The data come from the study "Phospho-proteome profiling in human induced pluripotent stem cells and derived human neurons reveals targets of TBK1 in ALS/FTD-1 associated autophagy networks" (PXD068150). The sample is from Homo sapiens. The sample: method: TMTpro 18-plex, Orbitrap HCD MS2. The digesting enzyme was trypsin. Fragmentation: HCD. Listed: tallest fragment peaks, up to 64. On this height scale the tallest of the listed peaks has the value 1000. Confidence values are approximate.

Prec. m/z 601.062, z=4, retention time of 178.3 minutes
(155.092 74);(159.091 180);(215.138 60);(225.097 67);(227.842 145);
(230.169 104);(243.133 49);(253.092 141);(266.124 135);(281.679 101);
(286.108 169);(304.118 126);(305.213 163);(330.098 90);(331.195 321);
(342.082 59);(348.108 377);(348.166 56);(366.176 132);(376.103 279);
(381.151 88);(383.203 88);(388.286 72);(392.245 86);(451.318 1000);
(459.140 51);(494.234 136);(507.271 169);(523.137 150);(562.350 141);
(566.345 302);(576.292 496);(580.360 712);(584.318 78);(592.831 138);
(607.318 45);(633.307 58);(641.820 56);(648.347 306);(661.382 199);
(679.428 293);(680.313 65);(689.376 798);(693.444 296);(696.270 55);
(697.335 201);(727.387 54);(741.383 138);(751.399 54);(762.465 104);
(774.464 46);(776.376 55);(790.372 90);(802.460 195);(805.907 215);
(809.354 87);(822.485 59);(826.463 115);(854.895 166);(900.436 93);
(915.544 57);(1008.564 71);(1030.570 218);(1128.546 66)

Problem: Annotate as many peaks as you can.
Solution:
451.318 y1 +K[TMTpro]
580.360 y2 +E
693.444 y3 +L
822.485 y4 +E
1008.564 y5 +W
751.399 y9^2
392.245 b1 +[TMTpro]-S
507.271 b2 +D
900.436 b5 +S[Phospho]LI
1128.546 b7 +LD
633.307 b8^2 +H
697.335 b9^2 +Q
790.372 b10^2 +W
854.895 b11^2 +E
562.350 y2-H2O
281.679 y2-H2O^2
576.292 b3-H3PO4
689.376 b4-H3PO4
802.460 b5-H3PO4
915.544 b6-H3PO4
1030.570 b7-H3PO4
584.318 b8-H3PO4^2
648.347 b9-H3PO4^2
741.383 b10-H3PO4^2
805.907 b11-H3PO4^2
215.138 int EL-CO
225.097 int DH-CO
243.133 int EL
253.092 int DH
266.124 int HQ
366.176 int LDH
381.151 int DHQ
494.234 int LDHQ
159.091 W immonium
305.213 tag ion

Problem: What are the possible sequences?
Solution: [TMTpro]-SDS[Phospho]LILDHQWELEK[TMTpro] - confident

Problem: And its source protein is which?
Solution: Kinesin-like protein KIF1A (KIF1A, Q12756), residues 1368 to 1381.

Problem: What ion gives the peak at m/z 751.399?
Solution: At m/z 751.399: y9^2, corresponding to the last 9 residues (LDHQWELEK), charge 2+.

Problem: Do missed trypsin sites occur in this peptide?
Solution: None were missed.